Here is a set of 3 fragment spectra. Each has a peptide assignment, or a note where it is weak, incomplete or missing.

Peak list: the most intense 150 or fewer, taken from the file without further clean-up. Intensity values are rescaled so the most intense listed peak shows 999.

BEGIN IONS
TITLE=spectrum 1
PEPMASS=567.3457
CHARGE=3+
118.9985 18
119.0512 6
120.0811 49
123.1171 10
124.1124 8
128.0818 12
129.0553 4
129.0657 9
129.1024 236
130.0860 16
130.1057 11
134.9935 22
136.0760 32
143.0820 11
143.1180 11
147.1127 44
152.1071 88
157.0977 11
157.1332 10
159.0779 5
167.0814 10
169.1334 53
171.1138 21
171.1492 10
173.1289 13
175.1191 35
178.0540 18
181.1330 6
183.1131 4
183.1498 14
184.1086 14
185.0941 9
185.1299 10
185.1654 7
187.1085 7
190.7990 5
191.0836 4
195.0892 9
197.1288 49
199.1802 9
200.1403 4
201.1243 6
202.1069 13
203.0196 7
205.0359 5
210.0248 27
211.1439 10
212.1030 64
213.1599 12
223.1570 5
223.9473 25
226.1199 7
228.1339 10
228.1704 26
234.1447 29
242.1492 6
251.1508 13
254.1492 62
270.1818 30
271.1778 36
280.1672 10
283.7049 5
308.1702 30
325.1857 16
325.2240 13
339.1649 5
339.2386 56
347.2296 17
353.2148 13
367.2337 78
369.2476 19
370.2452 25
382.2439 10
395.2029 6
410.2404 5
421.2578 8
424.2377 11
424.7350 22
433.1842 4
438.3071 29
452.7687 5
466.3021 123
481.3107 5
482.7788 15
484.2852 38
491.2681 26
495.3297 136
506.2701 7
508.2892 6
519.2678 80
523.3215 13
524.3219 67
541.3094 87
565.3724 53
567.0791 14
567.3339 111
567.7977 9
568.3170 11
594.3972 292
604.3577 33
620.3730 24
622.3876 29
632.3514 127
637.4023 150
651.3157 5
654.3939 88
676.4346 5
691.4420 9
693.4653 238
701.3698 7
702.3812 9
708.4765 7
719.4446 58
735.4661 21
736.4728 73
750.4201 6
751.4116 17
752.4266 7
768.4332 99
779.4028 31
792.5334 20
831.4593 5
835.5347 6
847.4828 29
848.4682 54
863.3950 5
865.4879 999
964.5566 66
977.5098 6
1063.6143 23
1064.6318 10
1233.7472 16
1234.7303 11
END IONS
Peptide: [+43.0058]-VKPVGIVVPNLGHLSK
Conf.: highly likely, 90%
Calculated mass: 1699.0145 Da | Measured neutral mass: 1699.015 Da
Fragment annotation:
129.1024 y1-H2O
130.0860 y1-NH3
130.1057 y1-H2O 13C
143.0820 b1
143.1180 internal GI-CO
147.1127 y1
157.0977 internal VG
169.1334 internal PV-CO
171.1138 internal GI
173.1289 internal LS-CO
183.1131 internal LS-H2O
184.1086 internal PN-CO
185.1654 internal IV-CO
195.0892 internal GH
197.1288 internal PV
200.1403 internal NL-CO
201.1243 internal LS
212.1030 internal PN
213.1599 internal IV
223.1570 internal HL-CO
228.1339 internal NL
234.1447 y2
251.1508 internal HL
254.1492 b2-NH3
270.1818 internal VGI
271.1778 b2
308.1702 internal LGH
325.1857 internal PNL
325.2240 internal KPV
347.2296 y3
367.2337 internal PVGI
369.2476 internal VGIV
382.2439 internal KPVG
395.2029 internal GHLS
410.2404 internal VVPN
421.2578 internal LGHL
424.2377 y8-H2O++
424.7350 y8-NH3++
466.3021 internal PVGIV
482.7788 y9++
484.2852 y4
519.2678 internal PNLGH
524.3219 b5
541.3094 y5
565.3724 internal PVGIVV
620.3730 b6-NH3
632.3514 internal PNLGHL
637.4023 b6
654.3939 y6
708.4765 a7
719.4446 b7-NH3
736.4728 b7
750.4201 y7-H2O
751.4116 y7-NH3
768.4332 y7
835.5347 b8
847.4828 y8-H2O
848.4682 y8-NH3
865.4879 y8
964.5566 y9
1063.6143 y10
1233.7472 y12

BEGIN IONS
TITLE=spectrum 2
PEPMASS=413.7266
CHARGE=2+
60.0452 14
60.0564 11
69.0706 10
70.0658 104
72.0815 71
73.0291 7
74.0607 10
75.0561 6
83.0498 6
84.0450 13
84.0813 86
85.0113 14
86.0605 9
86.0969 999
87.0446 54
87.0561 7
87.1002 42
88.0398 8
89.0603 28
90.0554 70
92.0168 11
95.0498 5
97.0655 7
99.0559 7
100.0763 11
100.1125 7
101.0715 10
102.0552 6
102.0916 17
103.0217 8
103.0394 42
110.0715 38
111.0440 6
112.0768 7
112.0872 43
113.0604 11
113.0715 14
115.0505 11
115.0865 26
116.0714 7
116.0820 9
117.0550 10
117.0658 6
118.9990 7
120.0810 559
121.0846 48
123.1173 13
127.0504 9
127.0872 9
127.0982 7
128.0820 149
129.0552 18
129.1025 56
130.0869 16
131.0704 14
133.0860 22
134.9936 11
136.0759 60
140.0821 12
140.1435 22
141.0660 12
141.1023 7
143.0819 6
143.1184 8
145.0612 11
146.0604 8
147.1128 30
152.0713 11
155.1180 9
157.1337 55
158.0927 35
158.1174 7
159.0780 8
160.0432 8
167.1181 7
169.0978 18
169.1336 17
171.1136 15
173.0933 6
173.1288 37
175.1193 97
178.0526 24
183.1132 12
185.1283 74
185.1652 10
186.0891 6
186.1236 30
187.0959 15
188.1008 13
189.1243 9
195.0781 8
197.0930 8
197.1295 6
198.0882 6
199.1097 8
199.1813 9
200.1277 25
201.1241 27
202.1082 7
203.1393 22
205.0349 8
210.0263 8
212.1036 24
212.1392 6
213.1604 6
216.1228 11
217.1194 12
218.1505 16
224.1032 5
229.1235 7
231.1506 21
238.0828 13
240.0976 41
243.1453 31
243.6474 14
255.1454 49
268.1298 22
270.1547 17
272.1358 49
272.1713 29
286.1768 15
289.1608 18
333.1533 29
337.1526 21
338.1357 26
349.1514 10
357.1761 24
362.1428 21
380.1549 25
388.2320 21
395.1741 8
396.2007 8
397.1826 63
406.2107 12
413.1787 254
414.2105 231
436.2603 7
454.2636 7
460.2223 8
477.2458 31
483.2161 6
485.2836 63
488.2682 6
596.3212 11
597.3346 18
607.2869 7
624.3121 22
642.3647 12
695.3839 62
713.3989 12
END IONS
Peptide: no confident match
Measured neutral mass: 825.439 Da

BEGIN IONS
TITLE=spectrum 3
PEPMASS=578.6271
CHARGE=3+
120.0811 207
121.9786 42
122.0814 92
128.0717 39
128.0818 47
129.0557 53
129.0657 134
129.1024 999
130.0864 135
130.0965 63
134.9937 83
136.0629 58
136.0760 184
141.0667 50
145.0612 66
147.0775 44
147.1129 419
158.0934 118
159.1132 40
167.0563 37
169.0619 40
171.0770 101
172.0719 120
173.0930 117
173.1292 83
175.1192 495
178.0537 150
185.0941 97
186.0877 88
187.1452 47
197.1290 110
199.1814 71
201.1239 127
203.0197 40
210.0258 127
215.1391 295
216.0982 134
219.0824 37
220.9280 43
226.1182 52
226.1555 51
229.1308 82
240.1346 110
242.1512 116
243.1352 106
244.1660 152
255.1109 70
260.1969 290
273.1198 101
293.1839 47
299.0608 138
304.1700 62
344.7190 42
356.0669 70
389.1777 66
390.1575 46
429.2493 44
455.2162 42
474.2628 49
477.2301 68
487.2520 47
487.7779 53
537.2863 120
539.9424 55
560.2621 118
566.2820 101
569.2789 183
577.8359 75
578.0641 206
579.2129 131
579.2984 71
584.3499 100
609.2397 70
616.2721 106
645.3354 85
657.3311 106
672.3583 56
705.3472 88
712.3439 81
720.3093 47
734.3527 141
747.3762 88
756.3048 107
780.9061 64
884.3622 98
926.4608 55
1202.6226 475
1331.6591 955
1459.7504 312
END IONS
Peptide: NGTKEESENGREIIR with an M+2 precursor
Conf.: almost certain, 99%
Calculated mass: 1730.8547 Da | Measured neutral mass: 1732.859 Da (M+2 peak)
Fragment annotation:
158.0934 y1-NH3
172.0719 b2
175.1192 y1
255.1109 b3-H2O
273.1198 b3
429.2493 y7++
487.2520 y12+++
537.2863 y9++
539.9424 y14+++
657.3311 y11-H2O++
780.9061 y13++
1202.6226 y10
1331.6591 y11
1459.7504 y12

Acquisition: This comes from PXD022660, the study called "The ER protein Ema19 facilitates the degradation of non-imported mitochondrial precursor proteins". The study's record names Chlamydomonas reinhardtii and Saccharomyces cerevisiae. Peptides were produced with trypsin as the protease. Measured on Q Exactive HF. Peaks come from MaxQuant's processed lists, in which most multiply charged fragments are given as 1+.